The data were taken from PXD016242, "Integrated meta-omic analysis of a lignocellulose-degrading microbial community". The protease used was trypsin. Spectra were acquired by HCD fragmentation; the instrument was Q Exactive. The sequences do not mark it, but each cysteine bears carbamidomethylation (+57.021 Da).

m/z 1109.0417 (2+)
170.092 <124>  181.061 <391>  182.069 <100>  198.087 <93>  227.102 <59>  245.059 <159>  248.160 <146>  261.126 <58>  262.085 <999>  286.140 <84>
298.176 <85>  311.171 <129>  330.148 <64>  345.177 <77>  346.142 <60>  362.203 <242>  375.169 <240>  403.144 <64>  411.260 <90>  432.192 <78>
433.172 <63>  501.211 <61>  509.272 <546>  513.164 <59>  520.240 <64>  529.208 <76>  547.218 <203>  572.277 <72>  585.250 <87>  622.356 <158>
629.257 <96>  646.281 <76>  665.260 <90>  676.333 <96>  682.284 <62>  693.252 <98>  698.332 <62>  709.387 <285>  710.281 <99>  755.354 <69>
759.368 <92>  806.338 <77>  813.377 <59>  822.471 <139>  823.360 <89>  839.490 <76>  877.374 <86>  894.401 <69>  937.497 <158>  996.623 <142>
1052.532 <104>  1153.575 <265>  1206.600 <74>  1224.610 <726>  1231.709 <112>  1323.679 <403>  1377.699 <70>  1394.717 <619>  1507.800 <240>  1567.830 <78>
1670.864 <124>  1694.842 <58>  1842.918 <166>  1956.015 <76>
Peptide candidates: {"NM[Oxidation]LGDYLAVATDDLSIFNTK": "99%"}
Calculated mass: 2216.0671 Da; Precursor mass error: +0.8 ppm; Intensity explained: 76%; Bond coverage: 17 of 19; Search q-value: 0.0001; Protein's organism: Acetivibrio thermocellus
What each peak is:
mz,ion
198.087,b2-CH4SO
245.059,b2-NH3
248.160,y2
261.126,internal M[Oxidation]L
262.085,b2
286.140,internal LGD
311.171,b3-CH4SO
345.177,y3-NH3
362.203,y3
375.169,b3
403.144,internal ATDD
432.192,b4
433.172,internal M[Oxidation]LGD
509.272,y4
529.208,b5-H2O
547.218,b5
622.356,y5
646.281,b6-CH4SO
682.284,a6
693.252,b6-NH3
709.387,y6
710.281,b6
759.368,b7-CH4SO
806.338,b7-NH3
822.471,y7
823.360,b7
877.374,b8-NH3
894.401,b8
937.497,y8
1052.532,y9
1153.575,y10
1206.600,y11-H2O
1224.610,y11
1323.679,y12
1377.699,y13-NH3
1394.717,y13
1507.800,y14
1670.864,y15
1842.918,y17